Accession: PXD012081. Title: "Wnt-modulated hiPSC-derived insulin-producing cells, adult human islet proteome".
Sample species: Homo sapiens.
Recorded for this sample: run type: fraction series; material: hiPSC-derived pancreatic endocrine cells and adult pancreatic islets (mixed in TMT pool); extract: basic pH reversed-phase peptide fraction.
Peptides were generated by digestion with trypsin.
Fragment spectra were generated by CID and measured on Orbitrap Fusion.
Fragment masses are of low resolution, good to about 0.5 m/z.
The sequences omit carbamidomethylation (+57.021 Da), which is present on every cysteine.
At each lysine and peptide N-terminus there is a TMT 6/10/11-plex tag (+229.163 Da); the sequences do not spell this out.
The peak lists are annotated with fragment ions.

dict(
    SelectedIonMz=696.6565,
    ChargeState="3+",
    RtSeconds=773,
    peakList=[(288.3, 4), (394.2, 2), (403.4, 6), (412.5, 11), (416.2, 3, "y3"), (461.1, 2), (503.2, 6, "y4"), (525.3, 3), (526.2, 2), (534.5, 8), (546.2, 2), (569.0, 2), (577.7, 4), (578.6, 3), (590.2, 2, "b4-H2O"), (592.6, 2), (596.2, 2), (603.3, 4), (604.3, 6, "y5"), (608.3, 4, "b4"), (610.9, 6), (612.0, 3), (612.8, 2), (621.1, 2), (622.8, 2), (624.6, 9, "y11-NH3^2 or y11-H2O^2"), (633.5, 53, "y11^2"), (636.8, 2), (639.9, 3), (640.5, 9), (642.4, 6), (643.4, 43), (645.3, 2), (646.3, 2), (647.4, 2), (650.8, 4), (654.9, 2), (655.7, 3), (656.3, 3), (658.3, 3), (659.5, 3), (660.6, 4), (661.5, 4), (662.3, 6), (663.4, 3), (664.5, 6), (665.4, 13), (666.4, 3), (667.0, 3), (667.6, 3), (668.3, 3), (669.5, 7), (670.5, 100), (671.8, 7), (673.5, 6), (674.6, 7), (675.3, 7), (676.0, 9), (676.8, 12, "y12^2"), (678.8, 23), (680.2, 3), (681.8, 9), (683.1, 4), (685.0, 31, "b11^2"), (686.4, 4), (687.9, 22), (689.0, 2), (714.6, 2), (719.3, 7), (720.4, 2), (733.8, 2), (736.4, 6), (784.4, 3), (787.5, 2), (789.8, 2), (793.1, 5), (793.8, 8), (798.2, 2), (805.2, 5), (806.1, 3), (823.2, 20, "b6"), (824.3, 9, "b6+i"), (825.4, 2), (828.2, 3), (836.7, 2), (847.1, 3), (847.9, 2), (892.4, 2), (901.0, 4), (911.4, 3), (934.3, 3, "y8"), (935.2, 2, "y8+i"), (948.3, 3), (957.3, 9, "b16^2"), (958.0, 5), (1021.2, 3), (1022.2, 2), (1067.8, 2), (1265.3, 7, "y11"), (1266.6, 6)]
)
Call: SGSM(ox)QSPM(ox)SSQDTSQLR - firm, 99%
Modified residues: oxidation on M4 and oxidation on M8; Elemental formula: C78[13C]4H139N24[15N]O34S2; Precursor error: +0.7 ppm; Backbone bonds with an ion: 9 of 16; Protein match: von Willebrand factor A domain-containing protein 5A (VWA5A, O00534); Protein positions: 289-305; Protein's organism: Homo sapiens; Order taken from the database: S1-M4, P7-S9, S10-Q11, Q15-L16